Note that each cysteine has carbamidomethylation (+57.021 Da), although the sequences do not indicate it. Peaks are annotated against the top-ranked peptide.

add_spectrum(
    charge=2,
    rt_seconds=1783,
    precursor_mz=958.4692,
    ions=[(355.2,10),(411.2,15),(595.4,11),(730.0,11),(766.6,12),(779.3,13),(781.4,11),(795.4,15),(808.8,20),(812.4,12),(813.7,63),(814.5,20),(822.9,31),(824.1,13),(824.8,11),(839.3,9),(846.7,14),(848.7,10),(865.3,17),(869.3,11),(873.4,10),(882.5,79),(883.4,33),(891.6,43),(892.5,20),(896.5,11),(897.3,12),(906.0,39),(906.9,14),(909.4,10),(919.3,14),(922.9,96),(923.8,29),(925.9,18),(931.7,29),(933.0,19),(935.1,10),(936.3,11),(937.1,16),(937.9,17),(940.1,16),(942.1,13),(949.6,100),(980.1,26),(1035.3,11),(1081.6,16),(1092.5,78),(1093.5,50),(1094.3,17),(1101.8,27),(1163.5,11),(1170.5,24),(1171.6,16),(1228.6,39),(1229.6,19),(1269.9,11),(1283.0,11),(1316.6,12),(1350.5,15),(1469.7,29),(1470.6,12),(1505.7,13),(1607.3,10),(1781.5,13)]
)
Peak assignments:
- y3 +TYK, 411.2
- y5 +AI, 595.4
- y7 +SI, 795.4
- y10 +TGQ, 1081.6
- y14, 1469.7
- y15²⁺ +F, 808.8
- y16²⁺ +E, 873.4
- b9, 936.3
- b15, 1505.7
- b9-NH3, 919.3
- precursor-H2O²⁺, 949.6
- y14 13C, 1470.6
Call: VAEFN(+0.98)GSETGQSIAITYK
Estimated probability: 95%
Mods: deamidation on N5; Molecular formula: C84H130N20O31; Theoretical neutral mass: 1914.9211 Da; Precursor mass error: +1.4 ppm; Explained intensity: 18%; Bonds covered: 8 of 17; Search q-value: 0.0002; From protein: Uncharacterized protein (B2M23_00660, A0AAC9QR19); Residues: 764-781; Taxon: Eubacterium limosum

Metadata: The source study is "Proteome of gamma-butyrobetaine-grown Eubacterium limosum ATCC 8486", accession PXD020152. The material is from Eubacterium limosum. Cells lysed (RIPA, urea/thiourea), TCA precipitated, reduced, alkylated, trypsin digested; online 2D LC (high-pH C18 in 8 fractions, then low-pH C18) on Orbitrap Fusion, data-dependent MS/MS. Experimental condition: strain: ATCC 8486; genome: CP019962.1; material: cells; treatment: gamma-butyrobetaine as growth substrate; dose: 50 mM; medium: defined anaerobic low salt medium. Digested with trypsin. Recorded on Orbitrap Fusion. Expect fragment mass errors of up to 0.5 m/z.